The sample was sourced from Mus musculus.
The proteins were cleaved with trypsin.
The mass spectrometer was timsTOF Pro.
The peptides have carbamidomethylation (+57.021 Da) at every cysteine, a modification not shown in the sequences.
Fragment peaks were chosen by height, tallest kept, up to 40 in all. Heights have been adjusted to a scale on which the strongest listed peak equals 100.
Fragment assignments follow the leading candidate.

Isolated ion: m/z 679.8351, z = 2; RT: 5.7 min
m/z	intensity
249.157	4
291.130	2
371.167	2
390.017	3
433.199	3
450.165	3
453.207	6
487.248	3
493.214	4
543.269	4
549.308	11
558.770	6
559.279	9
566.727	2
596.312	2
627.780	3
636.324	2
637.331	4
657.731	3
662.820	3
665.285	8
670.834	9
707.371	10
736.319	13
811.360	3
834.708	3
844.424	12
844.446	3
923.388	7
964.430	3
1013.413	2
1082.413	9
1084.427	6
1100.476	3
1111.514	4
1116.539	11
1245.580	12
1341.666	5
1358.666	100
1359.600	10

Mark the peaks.
  549.31 y(5)
  636.32 y(6)
  707.37 y(7)
  844.42 y(8)
  1116.54 y(11)
  558.77 y(11)++
  1245.58 y(12)
  964.43 b(10)
  1111.51 b(11)
  670.83 prec-H2O++
  1358.67 prec

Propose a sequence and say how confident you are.
IEGSQHASPGFTK (confidence 99%)

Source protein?
Testis anion transporter 1 (Slc26a8, Q8R0C3), residues 841 to 853.